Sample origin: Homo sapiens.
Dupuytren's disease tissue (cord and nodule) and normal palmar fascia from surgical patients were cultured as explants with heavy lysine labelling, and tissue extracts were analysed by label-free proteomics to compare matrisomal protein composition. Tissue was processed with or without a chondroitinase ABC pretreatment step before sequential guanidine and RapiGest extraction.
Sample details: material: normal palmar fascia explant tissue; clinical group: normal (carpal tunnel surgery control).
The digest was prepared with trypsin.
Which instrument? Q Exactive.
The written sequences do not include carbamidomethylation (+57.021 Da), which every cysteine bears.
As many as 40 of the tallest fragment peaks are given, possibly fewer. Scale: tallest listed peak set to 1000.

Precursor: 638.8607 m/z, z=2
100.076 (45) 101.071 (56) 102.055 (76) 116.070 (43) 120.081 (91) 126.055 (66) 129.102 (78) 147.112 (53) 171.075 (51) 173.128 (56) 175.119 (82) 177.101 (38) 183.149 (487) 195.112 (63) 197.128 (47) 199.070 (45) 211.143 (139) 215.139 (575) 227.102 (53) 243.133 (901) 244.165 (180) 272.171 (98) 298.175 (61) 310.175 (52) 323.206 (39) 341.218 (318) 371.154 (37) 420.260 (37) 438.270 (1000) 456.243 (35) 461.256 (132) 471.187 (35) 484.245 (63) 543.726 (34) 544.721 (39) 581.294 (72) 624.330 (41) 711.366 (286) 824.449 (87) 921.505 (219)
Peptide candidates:
1) LEIPISGEPPPK: 99%
Elemental formula: C59H97N13O18
Precursor error: -0.5 ppm
Matched intensity: 83%
Bond coverage: 9 of 11
From protein: Myosin-binding protein C, slow-type (MYBPC1, Q00872)
Organism: Homo sapiens
Order taken from the database: L1-E2, G7-E8
Identified fragments:
immonium E	102.055
y1-H2O	129.102
y1	147.112
int(IP-CO)	183.149
int(PP)	195.112
int(IP)	211.143
a2	215.139
int(EP)	227.102
b2	243.133
y2	244.165
int(PIS)	298.175
y3-H2O	323.206
y3	341.218
int(SGEP)	371.154
y4-H2O	420.260
y4	438.270
y9++	461.256
int(PISGEP)	581.294
y6	624.330
y7	711.366
y8	824.449
y9	921.505